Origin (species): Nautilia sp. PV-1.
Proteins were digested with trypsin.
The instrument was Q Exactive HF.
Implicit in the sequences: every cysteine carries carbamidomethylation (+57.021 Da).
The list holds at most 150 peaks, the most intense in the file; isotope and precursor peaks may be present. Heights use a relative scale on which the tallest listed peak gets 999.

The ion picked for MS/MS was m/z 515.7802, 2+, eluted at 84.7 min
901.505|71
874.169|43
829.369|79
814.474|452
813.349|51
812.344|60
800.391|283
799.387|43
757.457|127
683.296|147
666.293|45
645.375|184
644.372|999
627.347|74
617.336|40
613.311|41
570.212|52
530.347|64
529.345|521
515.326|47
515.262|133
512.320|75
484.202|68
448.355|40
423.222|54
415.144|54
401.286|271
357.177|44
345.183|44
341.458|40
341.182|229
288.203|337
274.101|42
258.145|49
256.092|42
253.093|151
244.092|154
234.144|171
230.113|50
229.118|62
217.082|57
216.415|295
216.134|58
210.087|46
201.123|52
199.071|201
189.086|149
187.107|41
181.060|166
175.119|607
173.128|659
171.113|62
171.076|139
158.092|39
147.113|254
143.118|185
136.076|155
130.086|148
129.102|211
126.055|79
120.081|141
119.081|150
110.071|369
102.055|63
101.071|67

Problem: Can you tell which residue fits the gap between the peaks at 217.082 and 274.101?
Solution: gap=57.019; residue=glycine (G); residue mass=57.021

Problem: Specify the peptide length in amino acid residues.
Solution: The peptide has 9 residues.

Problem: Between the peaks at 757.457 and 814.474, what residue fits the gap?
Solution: Observed difference: 57.017. Matching residue: glycine (G). Residue mass: 57.021.

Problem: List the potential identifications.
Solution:
1. ESGLDQIIR [0.99]

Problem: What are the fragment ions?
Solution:
mz,ion
175.12,y1 +R
288.20,y2 +I
401.29,y3 +I
529.35,y4 +Q
644.37,y5 +D
757.46,y6 +L
814.47,y7 +G
901.51,y8 +S
217.08,b2 +ES
274.10,b3 +G
158.09,y1-NH3
512.32,y4-NH3
627.35,y5-NH3
199.07,b2-H2O
256.09,b3-H2O
484.20,b5-H2O
102.06,a1
189.09,a2
143.12,internal GL-CO
171.11,internal GL
201.12,internal LD-CO
229.12,internal LD
244.09,internal DQ
258.15,internal SGL
357.18,internal LDQ
101.07,immonium Q
530.35,y4 M+1
645.38,y5 M+1

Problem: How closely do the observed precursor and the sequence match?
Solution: That is an error of +0.4 ppm, since the calculated m/z is 515.7800.

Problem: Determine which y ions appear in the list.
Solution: y1, y2, y3, y4, y5, y6, y7 and y8.